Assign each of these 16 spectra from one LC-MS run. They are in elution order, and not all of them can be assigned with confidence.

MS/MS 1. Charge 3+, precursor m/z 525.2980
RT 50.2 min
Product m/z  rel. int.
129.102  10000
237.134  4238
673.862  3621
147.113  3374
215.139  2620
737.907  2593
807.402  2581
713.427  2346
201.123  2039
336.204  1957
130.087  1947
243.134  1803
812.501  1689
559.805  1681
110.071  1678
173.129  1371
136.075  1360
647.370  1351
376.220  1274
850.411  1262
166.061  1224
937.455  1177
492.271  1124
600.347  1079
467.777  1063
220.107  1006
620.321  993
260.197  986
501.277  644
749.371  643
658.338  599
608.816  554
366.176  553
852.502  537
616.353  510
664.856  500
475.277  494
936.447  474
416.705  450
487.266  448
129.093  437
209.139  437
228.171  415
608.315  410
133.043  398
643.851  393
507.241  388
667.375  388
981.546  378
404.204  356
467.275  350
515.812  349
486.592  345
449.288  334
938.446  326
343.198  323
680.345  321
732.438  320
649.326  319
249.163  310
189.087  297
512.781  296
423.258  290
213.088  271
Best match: VKDIHEK[Carbamidomethyl]IMYIK (confidence 0.65) / VKDIHEKIM[Carbamidomethyl]YIK (confidence 0.05)
Explained peaks, assuming the first: imm(H) at 110.071, y1-H2O at 129.102, y1-NH3 at 130.087, imm(Y) at 136.075, y1 at 147.113, b2 at 228.171, y2 at 260.197, b3 at 343.198, int. DIH at 366.176, y3 at 423.258, y11+++ at 492.271, y8++ at 559.805, y9++ at 616.353, y10-H2O++ at 664.856, y10++ at 673.862, y11++ at 737.907, y6 at 852.502, y7 at 981.546

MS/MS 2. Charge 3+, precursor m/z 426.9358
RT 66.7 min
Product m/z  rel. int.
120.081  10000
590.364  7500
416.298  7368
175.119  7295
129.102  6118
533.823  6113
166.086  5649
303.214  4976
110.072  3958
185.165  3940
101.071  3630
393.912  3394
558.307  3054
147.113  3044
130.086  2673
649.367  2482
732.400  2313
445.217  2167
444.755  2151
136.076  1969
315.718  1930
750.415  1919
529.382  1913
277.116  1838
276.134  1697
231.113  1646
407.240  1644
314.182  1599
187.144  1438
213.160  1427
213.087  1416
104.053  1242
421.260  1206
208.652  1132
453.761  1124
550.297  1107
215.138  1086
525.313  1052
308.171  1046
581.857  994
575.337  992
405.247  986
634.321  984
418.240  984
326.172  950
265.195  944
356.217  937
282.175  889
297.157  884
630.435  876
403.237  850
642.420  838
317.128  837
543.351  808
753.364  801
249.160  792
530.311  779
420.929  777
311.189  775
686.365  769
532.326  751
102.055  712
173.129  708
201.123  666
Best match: VIH[Carbamidomethyl]LETLLKR (confidence 0.90)
Explained peaks: imm(E) at 102.055, imm(H) at 110.072, y1 at 175.119, a2 at 185.165, int. TL-CO at 187.144, y3++ at 208.652, b2 at 213.160, int. TL at 215.138, y4++ at 265.195, y2 at 303.214, int. IH[Carbamidomethyl] at 308.171, y5++ at 315.718, y8+++ at 356.217, y9+++ at 393.912, b3 at 407.240, y3 at 416.298, parent-H2O+++ at 420.929, parent-NH3+++ at 421.260, y8-NH3++ at 525.313, y4 at 529.382, y8++ at 533.823, int. IH[Carbamidomethyl]LE at 550.297, y9++ at 590.364, y5 at 630.435, b5 at 649.367, b6-H2O at 732.400, b6 at 750.415

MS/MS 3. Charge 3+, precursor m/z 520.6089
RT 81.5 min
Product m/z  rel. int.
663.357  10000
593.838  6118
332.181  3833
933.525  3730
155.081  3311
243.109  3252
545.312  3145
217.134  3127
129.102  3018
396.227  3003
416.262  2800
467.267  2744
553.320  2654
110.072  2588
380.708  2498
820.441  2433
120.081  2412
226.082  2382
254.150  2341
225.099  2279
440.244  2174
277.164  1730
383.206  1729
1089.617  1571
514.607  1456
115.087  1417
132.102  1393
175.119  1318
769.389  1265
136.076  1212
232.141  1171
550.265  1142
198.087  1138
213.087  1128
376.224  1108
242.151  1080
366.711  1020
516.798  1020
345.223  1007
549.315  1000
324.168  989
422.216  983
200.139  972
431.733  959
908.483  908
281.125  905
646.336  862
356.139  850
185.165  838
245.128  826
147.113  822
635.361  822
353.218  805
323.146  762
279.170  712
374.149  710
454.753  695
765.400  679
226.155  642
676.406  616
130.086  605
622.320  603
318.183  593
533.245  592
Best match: QNMPGVIN[Ammonia-loss]GIHALGR (confidence 0.70)
Explained peaks: imm(H) at 110.072, y1 at 175.119, b2-H2O at 225.099, b2-NH3 at 226.082, y2 at 232.141, int. ALG at 242.151, b2 at 243.109, int. PGV at 254.150, y5++ at 277.164, y3 at 345.223, b3-H2O at 356.139, b3 at 374.149, y12+++ at 396.227, y4 at 416.262, y9++ at 467.267, parent-H2O+++ at 514.607, y10++ at 516.798, y11++ at 545.312, y5 at 553.320, y12++ at 593.838, y8 at 820.441, y9 at 933.525, y11 at 1089.617

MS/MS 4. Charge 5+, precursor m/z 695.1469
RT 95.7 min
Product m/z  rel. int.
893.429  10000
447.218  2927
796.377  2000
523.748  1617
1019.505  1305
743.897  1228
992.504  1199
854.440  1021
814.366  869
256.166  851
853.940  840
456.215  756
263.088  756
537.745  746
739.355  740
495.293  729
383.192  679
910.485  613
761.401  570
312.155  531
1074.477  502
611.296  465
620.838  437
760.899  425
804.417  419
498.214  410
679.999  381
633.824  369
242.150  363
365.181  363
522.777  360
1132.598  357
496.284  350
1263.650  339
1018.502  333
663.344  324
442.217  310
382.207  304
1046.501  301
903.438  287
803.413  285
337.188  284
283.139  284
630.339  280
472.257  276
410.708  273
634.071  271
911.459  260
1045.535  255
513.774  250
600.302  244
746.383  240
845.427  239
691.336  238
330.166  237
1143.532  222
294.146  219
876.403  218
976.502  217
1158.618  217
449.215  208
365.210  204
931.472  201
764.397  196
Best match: QLSAIPHVDTITIDPHKSGFC[Carbamidomethyl]PYPGGAIC[Carbamidomethyl]YR via the M+1 peak (confidence 0.60)
Explained peaks: b2 at 242.150, int. PGGA at 283.139, b3-NH3 at 312.155, int. DTI at 330.166, b7-H2O++ at 365.210, b4-H2O at 382.207, b4-NH3 at 383.192, y8++ at 447.218, int. PHVD at 449.215, b9-H2O++ at 472.257, b5-H2O at 495.293, y3 at 498.214, b10-H2O++ at 522.777, y4 at 611.296, b12-NH3++ at 630.339, int. PHVDTI at 663.344, y6 at 739.355, b14-H2O++ at 743.897, y7 at 796.377, y8-NH3 at 876.403, y8 at 893.429, b25+++ at 911.459, b10-NH3 at 1045.535, b11-NH3 at 1158.618

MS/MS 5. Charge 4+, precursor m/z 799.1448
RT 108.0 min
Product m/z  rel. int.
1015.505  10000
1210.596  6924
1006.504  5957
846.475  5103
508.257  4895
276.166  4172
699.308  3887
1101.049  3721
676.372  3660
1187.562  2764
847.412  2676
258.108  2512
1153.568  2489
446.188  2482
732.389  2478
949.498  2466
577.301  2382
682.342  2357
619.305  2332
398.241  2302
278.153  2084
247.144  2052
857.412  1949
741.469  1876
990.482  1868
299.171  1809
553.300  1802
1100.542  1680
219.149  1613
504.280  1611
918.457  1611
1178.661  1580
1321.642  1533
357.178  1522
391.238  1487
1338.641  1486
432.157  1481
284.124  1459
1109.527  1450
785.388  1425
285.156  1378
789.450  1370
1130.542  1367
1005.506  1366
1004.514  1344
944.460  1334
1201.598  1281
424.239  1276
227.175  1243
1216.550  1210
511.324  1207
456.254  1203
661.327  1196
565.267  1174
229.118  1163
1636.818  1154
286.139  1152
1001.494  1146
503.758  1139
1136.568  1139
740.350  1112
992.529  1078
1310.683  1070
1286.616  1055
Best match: TSQEVFVMAPHSK[Carboxymethyl]DPSIQGFC[Carbamidomethyl]GIVEIMK (confidence 0.25)
Explained peaks: y2 at 278.153, y3 at 391.238, b4 at 446.188, y10++ at 577.301, y7 at 789.450, y15++ at 847.412, y8 at 949.498, y19++ at 1101.049, y20++ at 1136.568, y10 at 1153.568

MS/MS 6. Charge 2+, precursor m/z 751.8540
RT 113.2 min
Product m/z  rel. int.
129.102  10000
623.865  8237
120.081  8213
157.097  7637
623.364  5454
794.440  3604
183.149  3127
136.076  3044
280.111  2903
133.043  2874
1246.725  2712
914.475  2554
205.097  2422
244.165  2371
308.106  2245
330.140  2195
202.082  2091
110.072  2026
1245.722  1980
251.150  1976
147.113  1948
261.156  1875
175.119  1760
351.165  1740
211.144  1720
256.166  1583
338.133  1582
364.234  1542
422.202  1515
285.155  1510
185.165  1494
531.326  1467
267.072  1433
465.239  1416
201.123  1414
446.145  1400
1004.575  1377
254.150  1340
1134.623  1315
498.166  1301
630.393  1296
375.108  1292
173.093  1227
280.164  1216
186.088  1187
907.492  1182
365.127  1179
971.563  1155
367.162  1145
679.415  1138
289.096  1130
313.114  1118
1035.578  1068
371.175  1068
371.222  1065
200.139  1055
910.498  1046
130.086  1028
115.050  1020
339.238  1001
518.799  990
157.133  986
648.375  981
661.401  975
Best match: [Carbamyl]-NC[Carbamidomethyl]GAFYVYQLPK (confidence 0.70)
Explained peaks: imm(F) at 120.081, y1-H2O at 129.102, y1-NH3 at 130.086, imm(C(cam)) at 133.043, imm(Y) at 136.076, y1 at 147.113, y2 at 244.165, y3-H2O at 339.238, b3 at 375.108, b4 at 446.145, y5 at 648.375, y7 at 910.498

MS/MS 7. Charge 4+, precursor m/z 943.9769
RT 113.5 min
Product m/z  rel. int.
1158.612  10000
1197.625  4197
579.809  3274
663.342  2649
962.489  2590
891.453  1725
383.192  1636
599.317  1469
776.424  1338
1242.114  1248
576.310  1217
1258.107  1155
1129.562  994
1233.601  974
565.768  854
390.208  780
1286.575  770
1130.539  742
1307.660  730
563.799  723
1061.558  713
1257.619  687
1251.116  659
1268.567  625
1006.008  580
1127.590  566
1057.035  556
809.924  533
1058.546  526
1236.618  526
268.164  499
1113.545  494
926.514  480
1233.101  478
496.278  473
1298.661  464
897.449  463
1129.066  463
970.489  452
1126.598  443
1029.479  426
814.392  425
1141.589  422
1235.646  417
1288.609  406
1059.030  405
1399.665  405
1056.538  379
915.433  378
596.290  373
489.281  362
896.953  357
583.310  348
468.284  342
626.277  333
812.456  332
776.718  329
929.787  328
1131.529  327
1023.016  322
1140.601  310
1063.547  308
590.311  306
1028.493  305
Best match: HKLFTALDEAAPPQC[Carbamidomethyl]IFATNTSSIPVADISSVTNR via the M+1 peak (confidence 0.90) / HKLFTALDEAAPPQC[Carbamidomethyl]IFATN[Deamidated]TSSIPVADISSVTNR (confidence 0.05)
Explained peaks, assuming the first: int. PVA at 268.164, int. PVAD at 383.192, y3 at 390.208, y4 at 489.281, int. PVADI at 496.278, b10++ at 563.799, y5 at 576.310, y11++ at 579.809, int. PVADIS at 583.310, b11-H2O++ at 590.311, int. PPQC[Carbamidomethyl]I at 596.290, b11++ at 599.317, y6 at 663.342, y7 at 776.424, y8 at 891.453, b16++ at 896.953, b16++ isotope at 897.449, b8 at 926.514, y9 at 962.489, b17++ at 970.489, b18++ at 1006.008, b19++ at 1056.538, b19++ isotope at 1057.035, y10 at 1061.558, b20++ at 1113.545, b10 at 1126.598, y11-H2O at 1140.601, y11-NH3 at 1141.589, y11 at 1158.612, b11 at 1197.625, b23-H2O++ at 1242.114, b23++ at 1251.116, b24++ at 1307.660

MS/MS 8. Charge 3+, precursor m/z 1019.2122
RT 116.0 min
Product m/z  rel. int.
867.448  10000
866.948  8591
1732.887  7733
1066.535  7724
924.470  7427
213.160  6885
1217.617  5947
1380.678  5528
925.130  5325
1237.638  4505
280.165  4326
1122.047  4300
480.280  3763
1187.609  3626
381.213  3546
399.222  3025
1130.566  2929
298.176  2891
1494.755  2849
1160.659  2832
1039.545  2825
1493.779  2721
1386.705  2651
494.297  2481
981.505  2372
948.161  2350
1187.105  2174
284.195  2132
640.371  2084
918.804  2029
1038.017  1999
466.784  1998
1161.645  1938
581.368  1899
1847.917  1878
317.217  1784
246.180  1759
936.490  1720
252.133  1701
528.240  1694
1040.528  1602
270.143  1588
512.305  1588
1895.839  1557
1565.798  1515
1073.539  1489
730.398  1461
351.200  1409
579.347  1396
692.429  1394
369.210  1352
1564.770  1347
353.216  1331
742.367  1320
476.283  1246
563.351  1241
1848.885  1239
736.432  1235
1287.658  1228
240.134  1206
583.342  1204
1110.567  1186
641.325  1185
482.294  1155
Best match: IVAPTVTLQGNLDPAALYGSHEDIVYAVK via the M+1 peak (confidence 0.99)
Explained peaks: b2 at 213.160, int. PAA at 240.134, y2 at 246.180, int. APT-H2O at 252.133, int. APT at 270.143, int. PTV-H2O at 280.165, b3 at 284.195, int. PTV at 298.176, y3 at 317.217, int. PAAL at 353.216, int. VAPT at 369.210, int. PTVT at 399.222, y4 at 480.280, b5 at 482.294, int. PTVTL at 512.305, b6-H2O at 563.351, y5 at 579.347, b6 at 581.368, y6 at 692.429, y16++ at 866.948, y16++ isotope at 867.448, y17++ at 924.470, y8 at 936.490, y27+++ at 948.161, y19++ at 1038.017, y20++ at 1066.535, y21-NH3++ at 1122.047, y21++ at 1130.566, y22++ at 1187.105, y22++ isotope at 1187.609, y11 at 1217.617, y23++ at 1237.638, y12 at 1380.678, y13 at 1493.779, y14 at 1564.770, y16 at 1732.887, y17 at 1847.917

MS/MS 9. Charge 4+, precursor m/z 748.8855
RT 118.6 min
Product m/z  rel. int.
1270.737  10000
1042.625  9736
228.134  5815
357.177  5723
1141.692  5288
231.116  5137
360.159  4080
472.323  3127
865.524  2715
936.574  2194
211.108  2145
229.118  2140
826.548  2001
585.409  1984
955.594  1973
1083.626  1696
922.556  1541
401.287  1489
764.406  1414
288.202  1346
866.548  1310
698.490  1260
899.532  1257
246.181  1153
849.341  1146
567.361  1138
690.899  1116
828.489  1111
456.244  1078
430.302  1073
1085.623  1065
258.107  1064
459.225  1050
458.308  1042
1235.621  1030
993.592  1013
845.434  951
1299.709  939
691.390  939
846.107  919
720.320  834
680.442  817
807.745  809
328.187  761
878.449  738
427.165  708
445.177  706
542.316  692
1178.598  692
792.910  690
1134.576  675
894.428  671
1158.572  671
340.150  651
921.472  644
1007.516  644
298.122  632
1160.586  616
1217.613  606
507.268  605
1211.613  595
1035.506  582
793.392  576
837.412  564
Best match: MVEVLAEEAH[Carbamidomethyl]VVTPMSEFAGQIHAIVK (confidence 0.25)
Explained peaks: b2 at 231.116, y2 at 246.181, int. VEV at 328.187, b3 at 360.159, y4 at 430.302, int. PMSE at 445.177, b4 at 459.225, y10++ at 542.316, y5 at 567.361, y6 at 680.442, y14++ at 764.406, y22+++ at 807.745, y23+++ at 845.434, y8 at 865.524, y24+++ at 878.449, y25+++ at 921.472, y9 at 936.574, y10 at 1083.626, y12 at 1299.709

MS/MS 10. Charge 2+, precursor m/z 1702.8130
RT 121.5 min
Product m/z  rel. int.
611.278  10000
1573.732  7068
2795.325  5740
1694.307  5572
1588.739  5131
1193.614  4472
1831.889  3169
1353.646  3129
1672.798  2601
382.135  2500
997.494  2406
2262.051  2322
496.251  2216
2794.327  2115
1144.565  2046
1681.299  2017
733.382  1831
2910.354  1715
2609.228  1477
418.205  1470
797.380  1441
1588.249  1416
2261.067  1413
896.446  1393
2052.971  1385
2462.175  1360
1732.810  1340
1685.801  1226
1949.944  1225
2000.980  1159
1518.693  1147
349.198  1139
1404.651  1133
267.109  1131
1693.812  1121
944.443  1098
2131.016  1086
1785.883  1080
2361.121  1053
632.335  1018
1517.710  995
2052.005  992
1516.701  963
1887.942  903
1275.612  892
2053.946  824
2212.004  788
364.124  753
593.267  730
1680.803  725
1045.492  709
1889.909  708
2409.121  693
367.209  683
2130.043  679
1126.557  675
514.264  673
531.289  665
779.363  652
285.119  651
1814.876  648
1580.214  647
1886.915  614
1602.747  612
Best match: TKHEN[Deamidated]SVFTVMENTLVGYC[Carbamidomethyl]PVTYTTLNER (confidence 0.99)
Explained peaks: int. HE at 267.109, b3-H2O at 349.198, int. HEN[Deamidated]-H2O at 364.124, b3 at 367.209, int. HEN[Deamidated] at 382.135, y3 at 418.205, b4 at 496.251, y4-NH3 at 514.264, y4 at 531.289, b5-H2O at 593.267, b5 at 611.278, y5 at 632.335, y6 at 733.382, b7-H2O at 779.363, b7 at 797.380, y7 at 896.446, b8 at 944.443, y8 at 997.494, b9 at 1045.492, b10-H2O at 1126.557, b10 at 1144.565, y10 at 1193.614, b11 at 1275.612, y11 at 1353.646, b12 at 1404.651, y12 at 1516.701, y12 isotope at 1517.710, b13 at 1518.693, y13 at 1573.732, y27++ at 1588.249, y27++ isotope at 1588.739, y14 at 1672.798, parent-H2O++ at 1693.812, parent-NH3++ at 1694.307, b15 at 1732.810, y15 at 1785.883, b16-NH3 at 1814.876, b16 at 1831.889, y16 at 1886.915, y17 at 2000.980, y18 at 2130.043, b19 at 2212.004, y19 at 2261.067, y19 isotope at 2262.051, y24 at 2794.327, y24 isotope at 2795.325

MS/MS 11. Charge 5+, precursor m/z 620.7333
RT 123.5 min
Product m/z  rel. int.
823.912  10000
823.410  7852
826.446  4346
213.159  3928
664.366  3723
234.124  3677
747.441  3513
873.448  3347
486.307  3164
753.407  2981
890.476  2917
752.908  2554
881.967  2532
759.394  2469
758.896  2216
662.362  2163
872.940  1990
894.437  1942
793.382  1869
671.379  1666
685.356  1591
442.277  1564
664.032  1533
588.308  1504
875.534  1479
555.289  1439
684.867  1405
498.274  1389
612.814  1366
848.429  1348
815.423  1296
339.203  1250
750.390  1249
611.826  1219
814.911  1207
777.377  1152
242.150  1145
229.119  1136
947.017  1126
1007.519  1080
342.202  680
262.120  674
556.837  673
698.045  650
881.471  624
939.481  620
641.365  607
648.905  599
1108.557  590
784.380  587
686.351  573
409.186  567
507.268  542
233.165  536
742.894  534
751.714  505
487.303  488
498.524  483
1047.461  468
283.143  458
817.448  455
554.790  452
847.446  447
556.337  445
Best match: NFFKLEDITPLQFYTEHVKPLYNIK via the M+2 peak (confidence 0.99)
Explained peaks: a2 at 234.124, b2 at 262.120, int. PLQ at 339.203, b3 at 409.186, b9++ at 554.790, b9++ isotope at 555.289, y9++ at 556.337, y9++ isotope at 556.837, y16+++ at 664.032, y16+++ isotope at 664.366, y11++ at 671.379, y6 at 747.441, y12++ at 752.908, y12++ isotope at 753.407, y13-H2O++ at 817.448, y13++ at 826.446, y7 at 875.534, y14-H2O++ at 881.471, y14-NH3++ at 881.967, y14++ at 890.476, b7 at 894.437, y15++ at 947.017, b8 at 1007.519, b9 at 1108.557

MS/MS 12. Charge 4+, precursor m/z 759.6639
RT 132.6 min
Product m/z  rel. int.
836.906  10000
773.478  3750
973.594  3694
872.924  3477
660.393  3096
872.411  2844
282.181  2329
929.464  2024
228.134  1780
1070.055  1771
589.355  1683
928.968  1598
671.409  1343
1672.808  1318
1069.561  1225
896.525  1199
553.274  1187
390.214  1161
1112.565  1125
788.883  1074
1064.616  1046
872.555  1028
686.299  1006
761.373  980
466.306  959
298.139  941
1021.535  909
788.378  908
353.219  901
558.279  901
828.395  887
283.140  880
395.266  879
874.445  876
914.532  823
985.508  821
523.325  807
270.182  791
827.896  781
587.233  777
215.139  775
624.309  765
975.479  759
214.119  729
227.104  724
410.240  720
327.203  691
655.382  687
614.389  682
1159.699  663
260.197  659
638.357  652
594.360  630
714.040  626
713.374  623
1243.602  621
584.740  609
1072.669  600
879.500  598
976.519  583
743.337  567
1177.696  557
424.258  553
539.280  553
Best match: GVLTANVLGAPALLAPGQFMHTLHAYGWK via the M+2 peak (confidence 0.99)
Explained peaks: int. NV at 214.119, int. LT at 215.139, b3 at 270.182, int. PAL at 282.181, int. PGQ at 283.140, int. NVL at 327.203, b4-H2O at 353.219, y3 at 390.214, int. PALL at 395.266, b5-H2O at 424.258, int. PALLA at 466.306, b6-NH3 at 539.280, y4 at 553.274, y14+++ at 558.279, y5 at 624.309, b7-NH3 at 638.357, b7 at 655.382, y19+++ at 713.374, y6 at 761.373, y13++ at 788.378, y13++ isotope at 788.883, y14-H2O++ at 827.896, y14-NH3++ at 828.395, y14++ at 836.906, y15++ at 872.411, y7 at 874.445, b10-NH3 at 879.500, b10 at 896.525, y16++ at 928.968, y16++ isotope at 929.464, y17-H2O++ at 976.519, y17++ at 985.508, b21-NH3++ at 1021.535, b12 at 1064.616, y19++ at 1069.561, y19++ isotope at 1070.055, y9 at 1112.565, b13-H2O at 1159.699, b13 at 1177.696, y10 at 1243.602, y14 at 1672.808

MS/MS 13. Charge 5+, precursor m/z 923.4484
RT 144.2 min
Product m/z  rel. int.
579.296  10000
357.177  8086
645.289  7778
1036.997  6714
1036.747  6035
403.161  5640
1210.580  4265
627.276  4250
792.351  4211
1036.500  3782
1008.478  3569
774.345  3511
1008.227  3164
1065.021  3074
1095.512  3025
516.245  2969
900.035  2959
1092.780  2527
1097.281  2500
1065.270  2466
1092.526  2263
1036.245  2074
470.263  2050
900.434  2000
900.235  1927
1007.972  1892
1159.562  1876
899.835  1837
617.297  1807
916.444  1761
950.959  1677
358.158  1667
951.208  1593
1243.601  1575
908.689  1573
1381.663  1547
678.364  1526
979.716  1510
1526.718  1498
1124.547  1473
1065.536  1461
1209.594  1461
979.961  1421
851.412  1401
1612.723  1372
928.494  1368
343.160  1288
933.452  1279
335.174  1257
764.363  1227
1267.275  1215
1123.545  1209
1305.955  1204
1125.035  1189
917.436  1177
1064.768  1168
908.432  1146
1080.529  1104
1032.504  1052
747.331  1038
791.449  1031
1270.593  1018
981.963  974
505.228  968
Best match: VQEILN[Deamidated]DAVFDEDHDELVIVKDIEMFSLC[Carbamidomethyl]EHHLVPFMGK via the M+1 peak (confidence 0.55) / VQEILNDAVFDEDHDELVIVKDIEMFSLC[Carbamidomethyl]EHHLVPFMGK via the M+2 peak (confidence 0.35)
Explained peaks, assuming the first: y3 at 335.174, b3 at 357.177, b4 at 470.263, y5 at 579.296, y6 at 678.364, y7 at 791.449, y14++ at 851.412, y15-NH3++ at 908.432, y18++ at 1095.512, y19++ at 1159.562, y30+++ at 1210.580, y31+++ at 1243.601, y32+++ at 1267.275, y35+++ at 1381.663

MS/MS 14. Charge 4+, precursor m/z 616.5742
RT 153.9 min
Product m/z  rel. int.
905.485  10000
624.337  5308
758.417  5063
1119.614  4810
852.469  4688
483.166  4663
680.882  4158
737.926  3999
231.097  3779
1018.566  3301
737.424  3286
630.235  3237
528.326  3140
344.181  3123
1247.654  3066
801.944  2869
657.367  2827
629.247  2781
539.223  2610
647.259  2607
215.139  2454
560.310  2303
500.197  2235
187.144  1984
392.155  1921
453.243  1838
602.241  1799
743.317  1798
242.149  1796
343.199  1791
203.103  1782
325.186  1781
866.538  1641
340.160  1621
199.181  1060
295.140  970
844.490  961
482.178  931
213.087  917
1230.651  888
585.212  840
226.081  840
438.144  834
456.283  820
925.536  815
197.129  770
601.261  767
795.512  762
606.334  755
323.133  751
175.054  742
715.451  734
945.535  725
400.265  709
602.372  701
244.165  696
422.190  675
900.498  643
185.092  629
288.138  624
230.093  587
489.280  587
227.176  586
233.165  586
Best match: [Carbamidomethyl]-QGPC[Carbamidomethyl]FLTELIQTIFTEQRPK (confidence 0.60)
Explained peaks: int. LT-CO at 187.144, int. LT-H2O at 197.129, int. LI-CO at 199.181, int. TE-CO at 203.103, int. TE-H2O at 213.087, int. LT at 215.139, b2-NH3 at 226.081, int. LI at 227.176, int. TE at 231.097, int. IQ at 242.149, y2 at 244.165, b3-NH3 at 323.133, int. IQT-H2O at 325.186, b3 at 340.160, int. IQT at 343.199, int. LTE at 344.181, y3 at 400.265, y7++ at 453.243, int. LIQT at 456.283, b4-H2O at 482.178, b4-NH3 at 483.166, y4 at 528.326, y9++ at 560.310, y10++ at 624.337, b5-H2O at 629.247, b5-NH3 at 630.235, b5 at 647.259, y5 at 657.367, y11++ at 680.882, y12++ at 737.424, y12++ isotope at 737.926, b6-NH3 at 743.317, y6 at 758.417, y13++ at 801.944, y14++ at 852.469, y15-NH3++ at 900.498, y7 at 905.485, y8 at 1018.566, y9 at 1119.614, y10-NH3 at 1230.651

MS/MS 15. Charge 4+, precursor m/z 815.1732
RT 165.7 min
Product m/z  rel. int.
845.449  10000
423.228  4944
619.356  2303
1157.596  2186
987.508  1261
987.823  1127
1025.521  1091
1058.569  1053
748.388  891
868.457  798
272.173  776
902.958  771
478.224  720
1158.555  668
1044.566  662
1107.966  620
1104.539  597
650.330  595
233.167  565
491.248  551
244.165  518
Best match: LAIFSDKFQTGLDLEFNKMNVPESFLPR via the M+1 peak (confidence 0.50) / LAIFSDKFQTGLDLEFN[Deamidated]KMNVPESFLPR (confidence 0.05)
Explained peaks, assuming the first: y2 at 272.173, y7++ at 423.228, y5 at 619.356, y6 at 748.388, y7 at 845.449, b18-H2O++ at 1025.521, y9 at 1058.569

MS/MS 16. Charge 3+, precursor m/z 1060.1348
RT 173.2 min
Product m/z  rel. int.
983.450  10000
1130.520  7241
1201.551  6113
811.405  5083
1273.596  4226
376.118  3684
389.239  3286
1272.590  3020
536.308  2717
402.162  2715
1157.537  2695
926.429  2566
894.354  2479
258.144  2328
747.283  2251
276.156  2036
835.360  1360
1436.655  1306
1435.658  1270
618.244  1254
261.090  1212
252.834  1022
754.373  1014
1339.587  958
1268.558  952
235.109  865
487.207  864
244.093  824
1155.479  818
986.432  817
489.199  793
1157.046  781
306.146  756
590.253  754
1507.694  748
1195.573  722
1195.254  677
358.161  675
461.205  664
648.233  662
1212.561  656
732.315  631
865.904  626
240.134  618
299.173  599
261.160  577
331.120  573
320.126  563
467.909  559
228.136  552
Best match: MEDLEEFFNLASNEAYAAFGDGSMFIEK via the M+3 peak (confidence 0.90) / MEDLEEFFNLASN[Deamidated]EAYAAFGDGSMFIEK via the M+2 peak (confidence 0.10)
Explained peaks, assuming the first: int. NL at 228.136, int. AY at 235.109, int. NE at 244.093, y2-H2O at 258.144, b2 at 261.090, int. FI at 261.160, y2 at 276.156, int. NLA at 299.173, int. AYA at 306.146, int. FGD at 320.126, int. EDL at 358.161, b3 at 376.118, y3 at 389.239, int. ASNE at 402.162, a4 at 461.205, b4 at 489.199, y4 at 536.308, a5 at 590.253, b5 at 618.244, b6 at 747.283, y6 at 754.373, y7 at 811.405, b7 at 894.354, y8 at 926.429, y9 at 983.450, y10 at 1130.520, b9 at 1155.479, y11 at 1201.551, b10 at 1268.558, y12 at 1272.590, y12 isotope at 1273.596, b11 at 1339.587, y13 at 1435.658, y13 isotope at 1436.655

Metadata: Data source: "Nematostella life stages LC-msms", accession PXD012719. Species sampled: Nematostella vectensis. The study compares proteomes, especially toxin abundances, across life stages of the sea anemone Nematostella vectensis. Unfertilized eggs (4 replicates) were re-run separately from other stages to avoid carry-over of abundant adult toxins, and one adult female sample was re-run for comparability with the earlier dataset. Protease: trypsin. The instrument in this experiment was Q Exactive; ions were fragmented by HCD.